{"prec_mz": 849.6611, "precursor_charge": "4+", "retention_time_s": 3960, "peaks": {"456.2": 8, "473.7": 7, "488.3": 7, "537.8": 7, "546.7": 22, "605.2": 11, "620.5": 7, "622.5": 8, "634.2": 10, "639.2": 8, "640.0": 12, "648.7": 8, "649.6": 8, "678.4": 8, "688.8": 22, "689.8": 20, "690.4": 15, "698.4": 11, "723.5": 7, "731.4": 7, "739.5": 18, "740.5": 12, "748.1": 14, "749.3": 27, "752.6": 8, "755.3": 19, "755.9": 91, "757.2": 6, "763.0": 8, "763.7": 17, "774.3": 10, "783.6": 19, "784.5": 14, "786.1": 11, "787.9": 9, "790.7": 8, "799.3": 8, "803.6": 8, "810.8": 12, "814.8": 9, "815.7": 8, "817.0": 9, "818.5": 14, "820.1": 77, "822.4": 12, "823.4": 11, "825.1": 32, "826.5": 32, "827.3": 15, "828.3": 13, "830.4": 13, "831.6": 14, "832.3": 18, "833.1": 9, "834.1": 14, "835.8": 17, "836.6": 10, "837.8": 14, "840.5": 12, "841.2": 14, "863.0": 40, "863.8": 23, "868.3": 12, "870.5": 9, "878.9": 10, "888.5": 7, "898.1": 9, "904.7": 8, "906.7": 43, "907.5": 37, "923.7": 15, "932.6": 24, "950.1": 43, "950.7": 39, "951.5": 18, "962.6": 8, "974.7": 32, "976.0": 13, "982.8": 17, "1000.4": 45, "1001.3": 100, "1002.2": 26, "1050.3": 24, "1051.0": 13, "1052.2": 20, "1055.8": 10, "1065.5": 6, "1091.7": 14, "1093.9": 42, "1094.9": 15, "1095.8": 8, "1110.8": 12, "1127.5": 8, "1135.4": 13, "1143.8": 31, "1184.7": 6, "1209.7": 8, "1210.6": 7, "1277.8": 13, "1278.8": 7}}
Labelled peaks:
y19++: 1001.3
y14++: 755.9
y15++: 820.1
y21++: 1093.9
y18++: 950.7
y24+++: 825.1
y22++: 1143.8
b17++: 835.8
y8-H2O: 822.4
y8: 840.5
b5-H2O: 456.2
b12: 1209.7
y22+++: 763.0
b12 13C: 1210.6
Peptide: Q(deam)SSGLYSLSSVVSVTSSSQPVTC(cam)NVAHPATN(deam)TK
Confidence in the match: 0.55
Other contenders: QSSGLYSLSSVVSVTSSSQ(deam)PVTC(cam)NVAHPATN(deam)TK, 0.15; Q(deam)SSGLYSLSSVVSVTSSSQPVTC(cam)N(deam)VAHPATNTK, 0.05
The site of the modification is ambiguous.

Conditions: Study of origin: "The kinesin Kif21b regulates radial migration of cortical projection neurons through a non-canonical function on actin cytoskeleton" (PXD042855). Sample source (organism): Mus musculus. Sample conditions: material: brain cortex; time: embryonic day 18. enzyme=trypsin. Peptides were fragmented with CID and the spectra were recorded on Orbitrap Exploris 480. Low-resolution MS/MS; allow 0.5 m/z on fragment masses.